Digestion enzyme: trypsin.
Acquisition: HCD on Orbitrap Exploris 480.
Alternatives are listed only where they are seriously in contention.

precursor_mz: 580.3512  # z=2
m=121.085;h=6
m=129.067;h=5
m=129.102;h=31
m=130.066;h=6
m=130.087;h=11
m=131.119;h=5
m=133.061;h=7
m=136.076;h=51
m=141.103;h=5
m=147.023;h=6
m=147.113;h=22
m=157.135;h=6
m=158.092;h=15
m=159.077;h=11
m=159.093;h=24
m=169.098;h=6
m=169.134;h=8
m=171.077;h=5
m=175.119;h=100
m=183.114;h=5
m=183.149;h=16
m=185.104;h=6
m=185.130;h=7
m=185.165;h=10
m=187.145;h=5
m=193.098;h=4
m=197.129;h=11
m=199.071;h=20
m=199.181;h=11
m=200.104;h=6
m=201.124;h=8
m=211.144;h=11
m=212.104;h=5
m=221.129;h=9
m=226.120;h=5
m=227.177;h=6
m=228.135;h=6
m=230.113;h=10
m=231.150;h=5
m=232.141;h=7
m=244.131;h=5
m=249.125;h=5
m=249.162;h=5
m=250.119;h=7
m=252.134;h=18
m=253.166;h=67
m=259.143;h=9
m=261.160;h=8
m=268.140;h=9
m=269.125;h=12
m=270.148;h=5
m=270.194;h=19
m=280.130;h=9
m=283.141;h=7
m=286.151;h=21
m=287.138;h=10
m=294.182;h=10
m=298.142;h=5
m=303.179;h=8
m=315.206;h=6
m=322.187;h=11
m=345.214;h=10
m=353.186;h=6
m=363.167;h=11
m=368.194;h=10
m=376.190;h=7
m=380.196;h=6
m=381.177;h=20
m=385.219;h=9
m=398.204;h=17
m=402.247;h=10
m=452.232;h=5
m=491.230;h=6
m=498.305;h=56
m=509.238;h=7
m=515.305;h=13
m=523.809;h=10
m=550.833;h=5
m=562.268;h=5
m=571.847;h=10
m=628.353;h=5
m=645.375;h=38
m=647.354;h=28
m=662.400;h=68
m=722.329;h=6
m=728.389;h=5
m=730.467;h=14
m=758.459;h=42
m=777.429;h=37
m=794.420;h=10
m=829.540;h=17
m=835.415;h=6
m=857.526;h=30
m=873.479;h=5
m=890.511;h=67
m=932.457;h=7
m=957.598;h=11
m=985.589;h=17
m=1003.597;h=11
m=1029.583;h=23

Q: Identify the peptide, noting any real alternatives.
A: IRIDFIVQR
Confidence: 99%

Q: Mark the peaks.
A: 175.119 y1, 662.400 y5, 253.166 b2-NH3, 890.511 y7, 498.305 b4, 758.459 b6, 645.375 b5, 777.429 y6, 857.526 b7, 1029.583 y8-NH3, 286.151 y2-NH3, 270.194 b2, 985.589 b8, 158.092 y1-NH3, 730.467 a6, 523.809 y8(2+), 402.247 y3, 385.219 y3-NH3, 303.179 y2, 261.160 int FI, 376.190 int IDF, 228.135 int VQ, 628.353 b5-NH3, 873.479 y7-NH3